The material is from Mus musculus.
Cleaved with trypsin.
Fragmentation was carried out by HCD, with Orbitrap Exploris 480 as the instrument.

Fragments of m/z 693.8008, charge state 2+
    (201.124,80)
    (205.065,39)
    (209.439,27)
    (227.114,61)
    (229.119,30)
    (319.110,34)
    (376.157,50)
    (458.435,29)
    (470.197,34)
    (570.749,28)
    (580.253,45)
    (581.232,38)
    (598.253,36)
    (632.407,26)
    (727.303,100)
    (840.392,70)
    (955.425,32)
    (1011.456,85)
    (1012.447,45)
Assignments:
| m/z | ion |
|---|---|
| 227.114 | y2 +HA |
| 470.197 | y4 +NE |
| 598.253 | y5 +Q |
| 727.303 | y6 +E |
| 840.392 | y7 +I |
| 1011.456 | y9 +GN |
| 229.119 | b2 +DL |
| 376.157 | b3 +M(ox) |
| 580.253 | y5-18 |
| 581.232 | y5-17 |
| 570.749 | y10-18(2+) |
| 201.124 | a2 |
| 205.065 | M(ox)G internal |
| 319.110 | M(ox)GN internal |
Putative IDs:
1. DLM(ox)GNIEQNEHA, 0.99
Modifications: oxidation on M3
Elemental formula: C55H87N17O23S
Mass error: -0.8 ppm
Matched intensity: 82%
Bonds covered: 7 of 11
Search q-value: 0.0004
Measured neutral mass: 1385.587 Da
Order not shown by the fragments: D1-L2, G4-N5, N9-E10, H11-A12